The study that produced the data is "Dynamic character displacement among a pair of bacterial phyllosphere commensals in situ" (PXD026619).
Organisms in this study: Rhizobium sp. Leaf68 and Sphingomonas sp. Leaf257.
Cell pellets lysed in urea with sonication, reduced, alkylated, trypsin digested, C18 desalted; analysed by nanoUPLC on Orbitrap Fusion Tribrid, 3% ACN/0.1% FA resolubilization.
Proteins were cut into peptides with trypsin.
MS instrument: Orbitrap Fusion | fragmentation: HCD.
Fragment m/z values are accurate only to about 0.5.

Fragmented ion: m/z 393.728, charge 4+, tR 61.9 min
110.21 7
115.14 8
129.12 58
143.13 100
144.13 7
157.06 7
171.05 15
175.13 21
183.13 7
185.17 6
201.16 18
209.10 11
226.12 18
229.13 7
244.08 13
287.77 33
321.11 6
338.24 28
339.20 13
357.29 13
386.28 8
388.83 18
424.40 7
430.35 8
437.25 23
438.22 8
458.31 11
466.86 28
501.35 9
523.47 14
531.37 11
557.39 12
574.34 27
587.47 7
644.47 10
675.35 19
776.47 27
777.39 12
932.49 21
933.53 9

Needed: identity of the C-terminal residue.
Arginine, R.

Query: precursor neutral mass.
1570.883 Da [(m/z − 1.00728) × 4].

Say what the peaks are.
m/z 175.13: y1
m/z 338.24: y2
m/z 437.25: y3
m/z 574.34: y4
m/z 287.77: y4²⁺
m/z 675.35: y5
m/z 776.47: y6
m/z 388.83: y6²⁺
m/z 932.49: y8
m/z 523.47: y9²⁺
m/z 587.47: y10²⁺
m/z 171.05: b2
m/z 157.06: y1-H2O
m/z 143.13: a2
m/z 466.86: y8²⁺ or b13³⁺
m/z 110.21: imm(H)
m/z 777.39: y6 isotope
m/z 933.53: y8 isotope

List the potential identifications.
#1 GLIDKLGVTTHVYR, 99%

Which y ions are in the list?
y1, y2, y3, y4, y5, y6, y8, y9 and y10.

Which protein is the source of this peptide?
Signal peptide peptidase SppA (sppA, A0A7Y7QVG5, Sphingomonas sanguinis), residues 205 to 218; it is shared, with other genes numbering 3.

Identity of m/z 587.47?
mz=587.47; ion=y10²⁺; description=the last 10 residues (KLGVTTHVYR), charge 2+